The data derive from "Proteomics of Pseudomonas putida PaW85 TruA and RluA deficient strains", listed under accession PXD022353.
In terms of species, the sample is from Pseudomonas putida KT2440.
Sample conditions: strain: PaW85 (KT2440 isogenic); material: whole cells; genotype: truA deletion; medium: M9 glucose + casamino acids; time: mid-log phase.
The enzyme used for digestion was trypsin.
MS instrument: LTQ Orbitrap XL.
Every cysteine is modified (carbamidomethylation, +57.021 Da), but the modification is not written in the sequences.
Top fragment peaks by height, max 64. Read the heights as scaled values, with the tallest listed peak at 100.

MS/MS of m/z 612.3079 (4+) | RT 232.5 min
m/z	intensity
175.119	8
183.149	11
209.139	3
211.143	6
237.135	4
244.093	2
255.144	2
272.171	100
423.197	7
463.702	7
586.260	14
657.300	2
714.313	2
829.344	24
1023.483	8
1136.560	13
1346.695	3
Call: HVDAYAGDPILSLMETFKADPR
Match confidence: fairly high
Mods: none; Monoisotopic mass: 2445.1998 Da; Precursor mass error: +1.1 ppm; Explained intensity: 95%; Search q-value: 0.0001; Source protein: Aminotransferase (amaC, Q88GX7); Position in protein: 4-25; Organism: Pseudomonas putida; Measured neutral mass: 2445.202 Da; Residues the ladder does not order: H1-V2, D3-A4, I10-D20
Peak identities: 175.119: y1, 183.149: internal PI-CO, 209.139: a2, 211.143: internal PI, 237.135: b2, 244.093: internal AGD, 255.144: y2-NH3, 272.171: y2, 423.197: b4, 463.702: b9^2, 586.260: b5, 657.300: b6, 714.313: b7, 829.344: b8, 1136.560: b21^2